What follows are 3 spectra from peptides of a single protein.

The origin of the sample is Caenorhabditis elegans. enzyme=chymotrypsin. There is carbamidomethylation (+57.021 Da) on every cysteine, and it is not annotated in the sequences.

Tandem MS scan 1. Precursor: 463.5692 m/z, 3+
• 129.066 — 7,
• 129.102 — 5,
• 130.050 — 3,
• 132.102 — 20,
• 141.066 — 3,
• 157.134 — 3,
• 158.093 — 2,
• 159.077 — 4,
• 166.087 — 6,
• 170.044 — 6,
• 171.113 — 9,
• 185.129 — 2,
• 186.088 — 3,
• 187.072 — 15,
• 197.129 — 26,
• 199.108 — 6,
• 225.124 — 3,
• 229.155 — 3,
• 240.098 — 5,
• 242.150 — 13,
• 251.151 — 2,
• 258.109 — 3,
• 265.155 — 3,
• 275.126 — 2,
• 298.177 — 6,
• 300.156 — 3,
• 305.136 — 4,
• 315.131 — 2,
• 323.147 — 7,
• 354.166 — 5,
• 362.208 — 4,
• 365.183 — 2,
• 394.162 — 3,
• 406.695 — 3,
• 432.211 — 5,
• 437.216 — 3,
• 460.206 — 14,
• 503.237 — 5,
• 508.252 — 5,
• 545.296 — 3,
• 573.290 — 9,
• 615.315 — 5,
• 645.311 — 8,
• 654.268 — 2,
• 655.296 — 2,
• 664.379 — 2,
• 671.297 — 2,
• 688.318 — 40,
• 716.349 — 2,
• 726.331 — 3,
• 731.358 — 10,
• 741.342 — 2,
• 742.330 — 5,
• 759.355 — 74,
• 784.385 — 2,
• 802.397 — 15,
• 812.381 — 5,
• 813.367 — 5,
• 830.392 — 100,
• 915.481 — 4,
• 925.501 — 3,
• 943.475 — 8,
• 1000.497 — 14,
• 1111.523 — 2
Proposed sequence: NAHHLDAALGEQL
Conf.: 0.99
Alternative assignments: none
Peaks accounted for: 830.392 b8, 759.355 b7, 688.318 b6, 132.102 y1, 802.397 a8, 187.072 int DA, 1000.497 b10, 460.206 b4, 242.150 y2-H2O, 731.358 a7, 171.113 int LG, 573.290 b5, 943.475 b9, 323.147 b3, 240.098 int EQ-H2O, 742.330 b7-NH3, 812.381 b8-H2O, 813.367 b8-NH3, 432.211 a4, 503.237 int HHLD, 159.077 int DA-CO, 305.136 b3-H2O, 915.481 a9, 300.156 int LDA, 545.296 a5, 186.088 b2, 157.134 int AL-CO, 258.109 int EQ, 437.216 int HLDA, 406.695 b8-H2O^2+, 275.126 int HH, 1111.523 b11-H2O, 741.342 b7-H2O, 158.093 a2, 671.297 b6-NH3, 185.129 int AL, 315.131 int GEQ, 251.151 int HL

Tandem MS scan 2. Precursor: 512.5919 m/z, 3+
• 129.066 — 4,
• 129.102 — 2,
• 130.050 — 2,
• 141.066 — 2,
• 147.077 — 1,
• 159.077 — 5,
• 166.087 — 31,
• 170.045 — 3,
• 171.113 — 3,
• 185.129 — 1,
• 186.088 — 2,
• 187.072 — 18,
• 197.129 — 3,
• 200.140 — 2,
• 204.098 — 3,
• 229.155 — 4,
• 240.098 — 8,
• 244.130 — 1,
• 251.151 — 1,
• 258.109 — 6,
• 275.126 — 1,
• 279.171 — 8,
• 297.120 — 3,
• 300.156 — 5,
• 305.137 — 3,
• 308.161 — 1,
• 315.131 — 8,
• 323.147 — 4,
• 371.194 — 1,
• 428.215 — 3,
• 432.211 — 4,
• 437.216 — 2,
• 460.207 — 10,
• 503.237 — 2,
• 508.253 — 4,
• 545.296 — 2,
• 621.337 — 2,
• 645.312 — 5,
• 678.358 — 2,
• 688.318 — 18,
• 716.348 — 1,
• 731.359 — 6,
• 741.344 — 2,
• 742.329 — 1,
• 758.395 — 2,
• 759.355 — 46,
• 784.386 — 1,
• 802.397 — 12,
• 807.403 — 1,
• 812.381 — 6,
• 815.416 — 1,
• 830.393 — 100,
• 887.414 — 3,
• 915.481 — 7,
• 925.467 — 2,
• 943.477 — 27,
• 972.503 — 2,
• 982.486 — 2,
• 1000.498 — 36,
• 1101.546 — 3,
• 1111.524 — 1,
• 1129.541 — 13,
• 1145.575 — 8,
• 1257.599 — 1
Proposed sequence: NAHHLDAALGEQLF
Conf.: 0.99
Alternative assignments: none
Peaks accounted for: 830.393 b8, 759.355 b7, 1000.498 b10, 166.087 y1, 943.477 b9, 187.072 int DA, 688.318 b6, 1129.541 b11, 802.397 a8, 460.207 b4, 279.171 y2, 315.131 int GEQ, 240.098 int EQ-H2O, 915.481 a9, 812.381 b8-H2O, 731.359 a7, 258.109 int EQ, 159.077 int DA-CO, 300.156 int LDA, 323.147 b3, 432.211 a4, 1101.546 a11, 171.113 int LG, 297.120 int GEQ-H2O, 428.215 int LGEQ, 305.137 b3-H2O, 186.088 b2, 741.344 b7-H2O, 925.467 b9-H2O, 503.237 int HHLD, 972.503 a10, 982.486 b10-H2O, 437.216 int HLDA, 742.329 b7-NH3, 275.126 int HH, 1111.524 b11-H2O, 371.194 int EQL, 251.151 int HL, 1257.599 b12, 185.129 int AL

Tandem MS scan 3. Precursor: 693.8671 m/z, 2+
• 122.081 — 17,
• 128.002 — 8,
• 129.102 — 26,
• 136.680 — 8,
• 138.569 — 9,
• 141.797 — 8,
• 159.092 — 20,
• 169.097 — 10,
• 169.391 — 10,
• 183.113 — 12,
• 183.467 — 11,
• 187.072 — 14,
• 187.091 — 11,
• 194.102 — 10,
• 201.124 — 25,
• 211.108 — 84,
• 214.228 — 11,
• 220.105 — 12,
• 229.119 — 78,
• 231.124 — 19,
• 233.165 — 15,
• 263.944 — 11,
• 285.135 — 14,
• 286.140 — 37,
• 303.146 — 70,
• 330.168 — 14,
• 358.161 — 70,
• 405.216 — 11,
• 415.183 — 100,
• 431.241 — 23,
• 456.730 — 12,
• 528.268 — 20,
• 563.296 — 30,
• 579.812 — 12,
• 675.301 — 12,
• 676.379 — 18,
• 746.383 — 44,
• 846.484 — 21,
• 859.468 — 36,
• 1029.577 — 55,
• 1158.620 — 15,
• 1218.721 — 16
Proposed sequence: [Acetyl]-SVEGLLSEVKHF
Conf.: 0.99
Alternative assignments: none
Peaks accounted for: 415.183 b4, 211.108 b2-H2O, 229.119 b2, 358.161 b3, 303.146 y2, 1029.577 y9, 746.383 y6, 286.140 int VEG, 859.468 y7, 201.124 a2, 431.241 y3, 528.268 b5, 1158.620 y10, 330.168 a3, 187.072 int EG, 285.135 y2-H2O, 579.812 y10^2+

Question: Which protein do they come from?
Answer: Probable elongation factor 1-beta/1-delta 2 (eef-1B.2, Q9U2H9).

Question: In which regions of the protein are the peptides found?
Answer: SVEGLLSEVKHF (2-13), NAHHLDAALGEQL (14-26), NAHHLDAALGEQLF (14-27).

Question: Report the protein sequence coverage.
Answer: Sequence coverage: 26/263 residues, 10%.